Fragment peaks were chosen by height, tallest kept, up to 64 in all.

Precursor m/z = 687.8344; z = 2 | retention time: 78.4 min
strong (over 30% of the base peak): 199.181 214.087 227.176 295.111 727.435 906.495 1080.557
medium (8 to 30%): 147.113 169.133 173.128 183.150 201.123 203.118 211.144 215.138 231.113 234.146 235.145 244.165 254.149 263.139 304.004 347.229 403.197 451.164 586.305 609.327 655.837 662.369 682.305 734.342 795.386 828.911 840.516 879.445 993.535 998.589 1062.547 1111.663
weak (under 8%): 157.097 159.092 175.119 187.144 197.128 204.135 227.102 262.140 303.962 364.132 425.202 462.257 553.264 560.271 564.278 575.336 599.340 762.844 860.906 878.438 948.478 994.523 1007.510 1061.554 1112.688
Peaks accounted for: y8 (906.495) | y10 (1080.557) | b2 (295.111) | y1 (147.113) | y9 (993.535) | y2 (234.146) | b4-H2O (451.164) | y6 (662.369) | b2-CH4SO (231.113) | y3 (347.229) | y10-H2O (1062.547) | parent-CH4SO^2+ (655.837) | y4 (462.257) | b3-H2O (364.132) | internal-PFSLD (560.271) | y5 (575.336)
Top candidate: FM[Oxidation]SSPFSLDLSK
Confidence: 0.99
Modified residues: oxidation on M2 | Calculated mass: 1373.6537 Da | Error: +0.4 ppm | Share of listed intensity explained: 31% | Backbone bonds with an ion: 9 of 11 | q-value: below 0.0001 | Precursor neutral mass: 1373.654 Da
Apparently also in the isolation window: LILPVGPAGGNQM[Oxidation]LEQYDK [z=3] - b2 (227.176) | y2 (262.140) | y3 (425.202) | y4 (553.264) | y5 (682.305) | y6 (795.386)

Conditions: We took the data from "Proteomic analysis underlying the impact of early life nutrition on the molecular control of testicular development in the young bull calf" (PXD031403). The sample material stems from Bos taurus. Testis tissue homogenized, digested with PreOmics iST kit; label-free DDA on Q Exactive HF-X with M-Class UPLC, C18 column, 85 min gradient. The sample: material: testes parenchyma. Digest: trypsin. Fragmentation by HCD.